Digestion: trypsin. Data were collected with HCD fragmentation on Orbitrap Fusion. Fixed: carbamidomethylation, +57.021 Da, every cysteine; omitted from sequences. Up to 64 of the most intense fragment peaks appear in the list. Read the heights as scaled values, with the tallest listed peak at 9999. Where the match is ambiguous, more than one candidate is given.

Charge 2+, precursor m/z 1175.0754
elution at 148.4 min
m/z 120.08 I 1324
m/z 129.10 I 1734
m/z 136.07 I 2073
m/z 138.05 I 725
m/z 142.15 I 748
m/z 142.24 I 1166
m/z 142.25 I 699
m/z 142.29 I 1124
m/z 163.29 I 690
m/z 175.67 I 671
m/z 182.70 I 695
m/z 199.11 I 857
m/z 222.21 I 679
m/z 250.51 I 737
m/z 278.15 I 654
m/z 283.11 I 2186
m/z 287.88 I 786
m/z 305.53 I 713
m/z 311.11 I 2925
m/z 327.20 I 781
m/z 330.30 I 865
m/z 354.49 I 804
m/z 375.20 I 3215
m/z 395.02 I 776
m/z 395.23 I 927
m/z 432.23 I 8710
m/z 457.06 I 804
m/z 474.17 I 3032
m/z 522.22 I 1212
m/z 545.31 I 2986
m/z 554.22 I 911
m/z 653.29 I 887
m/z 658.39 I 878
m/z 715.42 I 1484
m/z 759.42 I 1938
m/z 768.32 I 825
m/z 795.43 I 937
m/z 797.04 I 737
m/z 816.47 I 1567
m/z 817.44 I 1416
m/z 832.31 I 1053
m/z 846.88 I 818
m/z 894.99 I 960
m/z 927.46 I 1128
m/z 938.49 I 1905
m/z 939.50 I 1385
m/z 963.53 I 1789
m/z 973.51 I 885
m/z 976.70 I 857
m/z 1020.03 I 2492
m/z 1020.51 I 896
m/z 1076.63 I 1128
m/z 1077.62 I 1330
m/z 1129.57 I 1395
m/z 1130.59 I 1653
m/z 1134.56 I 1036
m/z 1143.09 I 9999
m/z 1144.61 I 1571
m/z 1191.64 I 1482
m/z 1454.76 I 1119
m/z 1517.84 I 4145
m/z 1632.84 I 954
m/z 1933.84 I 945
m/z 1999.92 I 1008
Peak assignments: 278.15 = y2 +MK, 375.20 = y3 +P, 432.23 = y4 +G, 545.31 = y5 +I, 658.39 = y6 +L, 715.42 = y7 +G, 816.47 = y8 +T, 963.53 = y9 +F, 1076.63 = y10 +I, 1191.64 = y11 +D, 1517.84 = y14 +PTK, 759.42 = y14^2, 1632.84 = y15 +D, 894.99 = y17^2 +GV, 938.49 = y18^2 +S, 1020.03 = y19^2 +Y, 311.11 = b2 +M[+15.9949]Y, 474.17 = b3 +Y, 832.31 = b7, 129.10 = y1-18, 554.22 = b5-64, 768.32 = b7-64, 283.11 = a2, 199.11 = PT internal, 327.20 = PTK internal, 120.08 = F immonium, 136.07 = Y immonium
Best hit: M[+15.9949]YYSGVDPTKDIFTGLIGPMK [secure, 99%]
Observed mass: 2348.136 Da